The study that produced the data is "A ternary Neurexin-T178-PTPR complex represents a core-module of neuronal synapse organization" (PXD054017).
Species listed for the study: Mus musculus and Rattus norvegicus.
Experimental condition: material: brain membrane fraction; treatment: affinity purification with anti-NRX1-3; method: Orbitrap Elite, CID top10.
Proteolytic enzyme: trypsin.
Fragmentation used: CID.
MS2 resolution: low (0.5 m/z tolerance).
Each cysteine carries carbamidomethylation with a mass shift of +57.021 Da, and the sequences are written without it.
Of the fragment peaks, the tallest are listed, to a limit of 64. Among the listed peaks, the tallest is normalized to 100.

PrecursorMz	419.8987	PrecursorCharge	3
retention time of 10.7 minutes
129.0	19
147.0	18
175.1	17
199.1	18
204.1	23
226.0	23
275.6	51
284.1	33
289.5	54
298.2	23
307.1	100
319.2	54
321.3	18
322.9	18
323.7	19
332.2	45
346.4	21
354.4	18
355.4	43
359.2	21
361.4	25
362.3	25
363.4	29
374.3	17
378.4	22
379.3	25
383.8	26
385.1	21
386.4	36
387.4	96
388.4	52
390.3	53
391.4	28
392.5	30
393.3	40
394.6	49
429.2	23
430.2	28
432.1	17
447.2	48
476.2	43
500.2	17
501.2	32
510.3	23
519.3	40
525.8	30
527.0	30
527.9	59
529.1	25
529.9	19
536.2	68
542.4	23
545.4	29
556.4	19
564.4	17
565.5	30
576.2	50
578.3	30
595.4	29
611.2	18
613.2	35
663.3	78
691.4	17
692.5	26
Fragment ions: 175.1 = y1 +R, 613.2 = y5, 307.1 = y5^2+, 501.2 = y9^2+, 565.5 = y10^2+ +K, 542.4 = b10^2+
Possible sequences:
1. KKSTSLEPPDR, favoured
Observed mass: 1256.674 Da